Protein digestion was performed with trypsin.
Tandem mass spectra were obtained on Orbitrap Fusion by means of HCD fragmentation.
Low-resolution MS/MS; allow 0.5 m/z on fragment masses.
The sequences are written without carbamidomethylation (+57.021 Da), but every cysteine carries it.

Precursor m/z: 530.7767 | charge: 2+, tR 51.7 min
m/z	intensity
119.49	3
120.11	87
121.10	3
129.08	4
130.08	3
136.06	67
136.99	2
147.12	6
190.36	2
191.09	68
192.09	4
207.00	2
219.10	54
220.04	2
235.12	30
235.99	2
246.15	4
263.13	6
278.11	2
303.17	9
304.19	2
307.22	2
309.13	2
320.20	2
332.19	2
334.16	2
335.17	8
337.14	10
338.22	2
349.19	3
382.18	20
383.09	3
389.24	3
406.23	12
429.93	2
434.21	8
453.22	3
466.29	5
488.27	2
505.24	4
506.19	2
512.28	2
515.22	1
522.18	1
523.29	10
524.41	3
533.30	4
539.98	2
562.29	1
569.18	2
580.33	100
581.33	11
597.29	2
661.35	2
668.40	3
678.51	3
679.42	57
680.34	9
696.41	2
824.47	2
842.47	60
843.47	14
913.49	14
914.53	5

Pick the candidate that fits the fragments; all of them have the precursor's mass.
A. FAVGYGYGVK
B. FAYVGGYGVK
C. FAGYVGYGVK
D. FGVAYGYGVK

Selected: B, FAYVGGYGVK.

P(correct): 99%
Fragment ions: y1-H2O = 129.08 | Y immonium = 136.06 | y1 = 147.12 | a2 = 191.09 | b2 = 219.10 | y2 = 246.15 | y3 = 303.17 | b3 = 382.18 | b3 iso1 = 383.09 | a4 = 453.22 | y4 = 466.29 | y5-H2O = 505.24 | y5 = 523.29 | y5 iso1 = 524.41 | y6 = 580.33 | y6 iso1 = 581.33 | y7 = 679.42 | y7 iso1 = 680.34 | y8 = 842.47 | y8 iso1 = 843.47 | y9 = 913.49